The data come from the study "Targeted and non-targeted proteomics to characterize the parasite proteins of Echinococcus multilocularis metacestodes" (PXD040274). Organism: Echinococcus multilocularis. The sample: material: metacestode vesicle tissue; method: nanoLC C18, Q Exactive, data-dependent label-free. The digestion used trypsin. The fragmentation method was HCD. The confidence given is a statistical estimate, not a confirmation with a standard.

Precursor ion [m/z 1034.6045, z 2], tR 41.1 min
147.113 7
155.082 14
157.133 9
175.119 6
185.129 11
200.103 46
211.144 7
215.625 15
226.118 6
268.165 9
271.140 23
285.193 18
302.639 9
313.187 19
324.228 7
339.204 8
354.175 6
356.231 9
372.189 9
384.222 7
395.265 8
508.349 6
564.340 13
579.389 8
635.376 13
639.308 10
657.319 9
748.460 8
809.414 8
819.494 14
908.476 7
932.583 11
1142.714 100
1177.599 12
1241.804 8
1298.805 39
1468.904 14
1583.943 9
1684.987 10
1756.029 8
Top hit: GAAIATDGLGVPIIALASTTKK
Probability correct: 0.99
Modifications: none
Molecular formula: C92H162N24O29
Monoisotopic mass: 2067.1940 Da
Precursor error: +0.2 ppm
Share of listed intensity explained: 79%
Cleavages seen: 15 of 21
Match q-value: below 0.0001
Species: Echinococcus multilocularis
Neutral mass: 2067.194 Da
Residues the ladder does not order: G1-A3, P12-I13, S18-K21
Assigned peaks: 1142.714 [y11], 200.103 [b3], 1298.805 [y13], 313.187 [b4], 285.193 [a4], 819.494 [y8], 1468.904 [y15], 564.340 [y5], 635.376 [y6], 932.583 [y9], 185.129 [int(AI)], 639.308 [b8-H2O], 1684.987 [y17], 657.319 [b8], 157.133 [int(AI-CO)], 356.231 [a5], 1583.943 [y16], 579.389 [int(PIIALA)], 1241.804 [y12], 748.460 [y7], 809.414 [b10-H2O], 1756.029 [y18], 395.265 [int(PIIA)], 147.113 [y1], 211.144 [int(PI)], 384.222 [b5], 324.228 [int(PII)], 908.476 [b11-H2O], 508.349 [int(PIIAL)]